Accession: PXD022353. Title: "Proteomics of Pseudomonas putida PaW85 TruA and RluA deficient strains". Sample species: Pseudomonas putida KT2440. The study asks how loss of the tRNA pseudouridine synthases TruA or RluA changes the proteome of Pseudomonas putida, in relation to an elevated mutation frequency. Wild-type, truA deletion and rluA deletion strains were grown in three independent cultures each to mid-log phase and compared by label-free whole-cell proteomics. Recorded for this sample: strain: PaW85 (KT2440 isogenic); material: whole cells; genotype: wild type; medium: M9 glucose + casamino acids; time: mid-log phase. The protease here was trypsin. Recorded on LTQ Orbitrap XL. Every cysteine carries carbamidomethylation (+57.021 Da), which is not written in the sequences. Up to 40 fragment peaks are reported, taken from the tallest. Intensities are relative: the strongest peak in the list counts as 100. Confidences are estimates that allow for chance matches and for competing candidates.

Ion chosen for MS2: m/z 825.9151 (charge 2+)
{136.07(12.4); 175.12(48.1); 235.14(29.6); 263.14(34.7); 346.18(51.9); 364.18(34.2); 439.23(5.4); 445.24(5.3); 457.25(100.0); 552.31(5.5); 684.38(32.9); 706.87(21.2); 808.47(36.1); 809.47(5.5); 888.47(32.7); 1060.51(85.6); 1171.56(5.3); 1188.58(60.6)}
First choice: VYTVQGDGFGGLPGQR (very strong)
Formula: C73H111N21O23
Calculated monoisotopic mass: 1649.8162 Da
Mass error: -0.3 ppm
Matched intensity: 88%
Bond coverage: 8 of 15
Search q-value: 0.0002
Source protein: Ribosomal protein uL3 glutamine methyltransferase (prmB, Q88LV0)
Taxon: Pseudomonas putida
Observed mass: 1649.816 Da
Peak identities: y1 = 175.12, y4 = 457.25, y7 = 684.38, y9 = 888.47, y11 = 1060.51, y12 = 1188.58, b2 = 263.14, b3 = 364.18, y12-17 = 1171.56, b3-18 = 346.18, b4-18 = 445.24, a2 = 235.14, immonium Y = 136.07